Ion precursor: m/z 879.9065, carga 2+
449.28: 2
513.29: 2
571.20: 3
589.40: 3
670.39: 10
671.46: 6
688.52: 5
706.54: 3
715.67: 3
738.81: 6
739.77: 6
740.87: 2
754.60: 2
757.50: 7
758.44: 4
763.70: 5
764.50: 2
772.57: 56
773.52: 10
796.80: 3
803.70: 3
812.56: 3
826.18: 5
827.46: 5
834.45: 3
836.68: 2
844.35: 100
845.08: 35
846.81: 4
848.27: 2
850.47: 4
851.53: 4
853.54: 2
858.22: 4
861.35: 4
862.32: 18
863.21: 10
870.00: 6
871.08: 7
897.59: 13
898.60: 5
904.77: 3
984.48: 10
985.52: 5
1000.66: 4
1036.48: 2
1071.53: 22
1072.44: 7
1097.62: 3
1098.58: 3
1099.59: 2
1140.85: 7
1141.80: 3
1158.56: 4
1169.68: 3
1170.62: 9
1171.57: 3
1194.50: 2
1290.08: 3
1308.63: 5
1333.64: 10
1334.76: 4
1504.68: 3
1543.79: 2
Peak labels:
513.29 y4
897.59 y7 +PTW
449.28 y7²⁺
984.48 y8 +S
1071.53 y9 +S
1170.62 y10 +V
1333.64 y11 +Y
1543.79 y13 +PI
772.57 y13²⁺
589.40 b5
688.52 b6 +V
862.32 b8 +SS
670.39 b6-H2O
757.50 b7-H2O
844.35 b8-H2O
871.08 precursor-H2O²⁺
863.21 b8 isotope
898.60 y7 isotope
985.52 y8 isotope
1072.44 y9 isotope
1171.57 y10 isotope
1334.76 y11 isotope
Match: NTPIYVSSPTWENHN
Estimated probability: 99%
Other possibilities: nothing close
Modified residues: none
Calculated mass: 1757.8009 Da
Share of listed intensity explained: 62%
Bonds covered: 7 of 14
Protein match: Aspartate aminotransferase, cytoplasmic (Got1, P05201)
Protein positions: 131-145
Species: Mus musculus
Measured neutral mass: 1757.798 Da
Cleavage: one end was not made by the enzyme
Residues the ladder does not order: N1-T2, P3-I4, P9-W11, E12-N15

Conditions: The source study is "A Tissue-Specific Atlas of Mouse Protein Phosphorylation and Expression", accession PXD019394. The sample was sourced from Mus musculus. Sample details: run type: fraction series; material: brain; extract: whole proteome, in-gel tryptic digest; fraction: 8. The peptides come from proteins digested with trypsin. The instrument was LTQ Orbitrap, and the fragmentation method was CID. The fragment scans are low resolution (about ±0.5 m/z).